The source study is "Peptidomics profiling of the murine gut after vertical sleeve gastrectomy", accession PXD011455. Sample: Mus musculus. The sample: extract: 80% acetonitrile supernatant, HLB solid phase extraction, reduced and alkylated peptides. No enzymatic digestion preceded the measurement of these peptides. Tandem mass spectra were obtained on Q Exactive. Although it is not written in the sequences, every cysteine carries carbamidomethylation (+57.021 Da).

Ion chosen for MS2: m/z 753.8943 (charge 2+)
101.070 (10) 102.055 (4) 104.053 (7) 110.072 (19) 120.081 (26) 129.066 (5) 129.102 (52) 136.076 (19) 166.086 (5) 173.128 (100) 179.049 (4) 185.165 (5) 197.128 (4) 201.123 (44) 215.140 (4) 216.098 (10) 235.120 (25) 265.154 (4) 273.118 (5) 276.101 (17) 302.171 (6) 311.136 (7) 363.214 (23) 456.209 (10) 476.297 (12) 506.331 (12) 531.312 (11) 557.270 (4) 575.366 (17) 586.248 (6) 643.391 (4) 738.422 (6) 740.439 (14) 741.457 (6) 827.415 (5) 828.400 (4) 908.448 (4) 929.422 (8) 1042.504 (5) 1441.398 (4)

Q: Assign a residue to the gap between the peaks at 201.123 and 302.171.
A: The gap comes to 101.048. The residue that fits is threonine (T), residue mass 101.048.

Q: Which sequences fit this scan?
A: SLTNGMYPHKLVF
Match confidence: near certain, 99%

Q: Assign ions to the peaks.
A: Imm-M = 104.053 | Imm-H = 110.072 | Imm-F = 120.081 | Imm-Y = 136.076 | y1 = 166.086 | a2 = 173.128 | LT-H2O internal = 197.128 | b2 = 201.123 | LT internal = 215.140 | TN internal = 216.098 | PH internal = 235.120 | y2 = 265.154 | TNG internal = 273.118 | b3 = 302.171 | PHK internal = 363.214 | b5-NH3 = 456.209 | PHKL internal = 476.297 | y4 = 506.331 | PHKLV internal = 575.366 | y5 = 643.391 | y6 = 740.439